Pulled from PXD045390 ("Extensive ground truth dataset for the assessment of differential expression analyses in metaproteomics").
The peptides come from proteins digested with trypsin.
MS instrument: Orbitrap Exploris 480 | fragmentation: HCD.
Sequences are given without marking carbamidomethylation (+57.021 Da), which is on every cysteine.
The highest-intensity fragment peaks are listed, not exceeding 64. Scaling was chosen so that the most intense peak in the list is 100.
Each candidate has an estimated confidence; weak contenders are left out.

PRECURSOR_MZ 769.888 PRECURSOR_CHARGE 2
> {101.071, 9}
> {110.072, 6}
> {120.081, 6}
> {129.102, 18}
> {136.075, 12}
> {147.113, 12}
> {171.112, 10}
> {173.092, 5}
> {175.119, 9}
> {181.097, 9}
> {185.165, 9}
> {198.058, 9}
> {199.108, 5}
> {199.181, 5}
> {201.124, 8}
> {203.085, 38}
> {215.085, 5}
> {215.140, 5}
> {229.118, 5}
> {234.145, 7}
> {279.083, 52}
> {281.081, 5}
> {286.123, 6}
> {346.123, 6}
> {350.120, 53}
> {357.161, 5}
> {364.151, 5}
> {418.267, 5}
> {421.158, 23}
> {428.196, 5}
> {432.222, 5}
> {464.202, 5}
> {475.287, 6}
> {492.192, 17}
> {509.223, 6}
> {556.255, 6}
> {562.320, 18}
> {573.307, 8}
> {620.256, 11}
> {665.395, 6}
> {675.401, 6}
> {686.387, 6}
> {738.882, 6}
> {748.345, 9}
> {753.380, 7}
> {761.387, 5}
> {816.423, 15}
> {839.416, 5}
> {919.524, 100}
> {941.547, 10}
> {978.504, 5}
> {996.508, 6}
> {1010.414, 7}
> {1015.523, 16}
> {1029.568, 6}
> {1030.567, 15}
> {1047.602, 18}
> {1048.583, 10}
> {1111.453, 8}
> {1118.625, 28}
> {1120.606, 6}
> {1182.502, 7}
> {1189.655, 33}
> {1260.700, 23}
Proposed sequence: M[Oxidation]MAAAQPFISGAISK
ID confidence: 55%
Alternative assignments: MM[Oxidation]AAAQPFISGAISK, probability 40%
Peak identities, taking the likeliest candidate: immonium Q 101.07 | immonium F 120.08 | y1-18 129.10 | y1 147.11 | int(IS) 201.12 | int(MA) 203.09 | b2-64 215.09 | y2 234.15 | b2 279.08 | b3-64 286.12 | b3 350.12 | b4-64 357.16 | y4 418.27 | b4 421.16 | b5-64 428.20 | a5 464.20 | y5 475.29 | b5 492.19 | b6-64 556.26 | y6 562.32 | int(PFISGA) 573.31 | b6 620.26 | y7 675.40 | prec-17^2 761.39 | y9 919.52 | y10-18 1029.57 | y10-17 1030.57 | y11 1118.63 | y12 1189.66 | y13 1260.70
Likely also present: IPSAVGYQPTLATDM[Oxidation]GQMQER (3+, m/z 770.37): y1 175.12 | y3 432.22 | y6 748.35 | b8 816.42 | y9 1111.45